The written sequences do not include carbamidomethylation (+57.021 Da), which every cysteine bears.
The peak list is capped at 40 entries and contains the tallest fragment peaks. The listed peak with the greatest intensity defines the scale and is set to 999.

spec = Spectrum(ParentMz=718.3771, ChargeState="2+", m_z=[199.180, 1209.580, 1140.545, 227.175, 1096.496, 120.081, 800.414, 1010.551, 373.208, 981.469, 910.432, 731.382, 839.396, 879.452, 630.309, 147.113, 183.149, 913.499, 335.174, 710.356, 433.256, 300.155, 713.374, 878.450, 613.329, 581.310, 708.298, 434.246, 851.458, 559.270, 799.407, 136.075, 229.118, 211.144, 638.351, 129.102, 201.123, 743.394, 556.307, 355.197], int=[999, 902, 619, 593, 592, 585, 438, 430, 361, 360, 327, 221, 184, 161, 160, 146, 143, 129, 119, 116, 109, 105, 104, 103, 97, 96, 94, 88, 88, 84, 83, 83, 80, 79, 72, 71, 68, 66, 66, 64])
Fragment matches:
147.113 y1
335.174 y3
434.246 y4
581.310 y5
710.356 y6
839.396 y7
910.432 y8
981.469 y9
1096.496 y10
1209.580 y11
227.175 b2
129.102 y1-H2O
199.180 a2
201.123 internal LD-CO
229.118 internal LD
300.155 internal LDA
120.081 imm(F)
Matches:
#1 LILDAAEEFVGMK, 0.99
Molecular formula: C65H106N14O20S
Calculated monoisotopic mass: 1434.7429 Da
Error: -2.2 ppm
Matched intensity: 58%
Bonds covered: 10 of 12
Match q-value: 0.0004
Residues whose order the peaks leave open: G11-M12

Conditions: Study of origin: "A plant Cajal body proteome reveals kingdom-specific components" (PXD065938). Species sampled: Nicotiana benthamiana. Recorded for this sample: material: leaf nuclear fractions and isolated Cajal bodies; extract: fluorescence-activated sorted nuclei and particles, crosslink reversed; method: label-free, Orbitrap Exploris 480, top20 HCD; pooled peak list. Digestion protease: trypsin. Fragments with a clear isotope pattern were recalculated as singly charged ions.